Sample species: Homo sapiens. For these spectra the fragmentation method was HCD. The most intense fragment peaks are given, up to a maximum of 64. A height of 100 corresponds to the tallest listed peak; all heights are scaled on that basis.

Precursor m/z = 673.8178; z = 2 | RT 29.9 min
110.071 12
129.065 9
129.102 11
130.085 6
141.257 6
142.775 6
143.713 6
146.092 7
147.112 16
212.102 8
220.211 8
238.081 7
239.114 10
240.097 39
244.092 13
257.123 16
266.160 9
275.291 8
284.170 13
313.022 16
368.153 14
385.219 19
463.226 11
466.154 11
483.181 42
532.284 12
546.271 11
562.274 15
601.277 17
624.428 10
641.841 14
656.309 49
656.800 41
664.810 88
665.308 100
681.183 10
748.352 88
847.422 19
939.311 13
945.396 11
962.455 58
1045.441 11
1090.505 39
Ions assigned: 147.11 (y1+ +K); 284.17 (y2+ +H); 385.22 (y3+ +T); 532.28 (y4+ +F); 748.35 (y6+ +SE); 847.42 (y7+ +V); 962.46 (y8+ +D); 1090.51 (y9+ +Q); 257.12 (b2+ +QQ); 129.10 (y1-H2O+); 130.09 (y1-NH3+); 266.16 (y2-H2O+); 601.28 (y10-NH3++); 239.11 (b2-H2O+); 240.10 (b2-NH3+); 368.15 (b3-NH3+); 483.18 (b4-NH3+); 945.40 (b8-NH3+); 1045.44 (b9-H2O+); 664.81 (parent-H2O++); 665.31 (parent-NH3++); 244.09 (int(QD)); 110.07 (imm(H))
Hits:
1. QQQDVSEFTHK	0.99
Precursor mass error: -3.9 ppm | Explained intensity: 71% | Cleavages seen: 8 of 10